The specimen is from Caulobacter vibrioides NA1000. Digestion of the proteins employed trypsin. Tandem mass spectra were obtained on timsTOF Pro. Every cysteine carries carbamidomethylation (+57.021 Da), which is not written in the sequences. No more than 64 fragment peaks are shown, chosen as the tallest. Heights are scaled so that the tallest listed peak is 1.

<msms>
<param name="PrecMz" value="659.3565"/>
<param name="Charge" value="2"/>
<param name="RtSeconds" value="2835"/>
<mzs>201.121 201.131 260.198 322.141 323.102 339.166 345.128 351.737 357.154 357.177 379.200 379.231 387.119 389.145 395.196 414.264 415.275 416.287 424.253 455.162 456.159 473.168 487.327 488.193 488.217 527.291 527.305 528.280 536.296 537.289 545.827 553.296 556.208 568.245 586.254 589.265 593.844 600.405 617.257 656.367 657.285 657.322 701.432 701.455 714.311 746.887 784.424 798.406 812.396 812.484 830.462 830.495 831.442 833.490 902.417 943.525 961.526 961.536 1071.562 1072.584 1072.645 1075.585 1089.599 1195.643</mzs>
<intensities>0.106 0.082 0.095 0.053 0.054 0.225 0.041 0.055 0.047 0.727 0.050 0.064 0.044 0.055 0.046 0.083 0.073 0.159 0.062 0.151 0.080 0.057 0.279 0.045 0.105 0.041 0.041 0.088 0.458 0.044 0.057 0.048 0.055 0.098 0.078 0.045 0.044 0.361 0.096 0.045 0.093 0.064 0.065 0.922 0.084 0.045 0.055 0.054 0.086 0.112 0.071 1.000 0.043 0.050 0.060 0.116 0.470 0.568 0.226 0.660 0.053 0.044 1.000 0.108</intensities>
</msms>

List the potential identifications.
1. DLQMETLAGVLK (prob. 0.99)

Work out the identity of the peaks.
* 830.50 = y8
* 1089.60 = y10
* 701.46 = y7
* 357.18 = b3
* 1072.58 = y10-NH3
* 961.54 = y9
* 536.30 = y10-H2O(2+)
* 600.41 = y6
* 487.33 = y5
* 339.17 = b3-H2O
* 416.29 = y4
* 943.53 = y9-H2O
* 812.48 = y8-H2O
* 201.12 = a2
* 488.22 = b4
* 617.26 = b5
* 260.20 = y2
* 902.42 = b8
* 589.27 = a5

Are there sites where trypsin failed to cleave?
Zero.

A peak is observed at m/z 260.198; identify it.
m/z 260.198 represents y2, namely the last 2 residues (LK), charge 1+.

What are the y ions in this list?
y2, y4, y5, y6, y7, y8, y9 and y10.

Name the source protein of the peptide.
Imidazolonepropionase related amidohydrolase (CCNA_02050, A0A0H3C824), residues 281 to 292.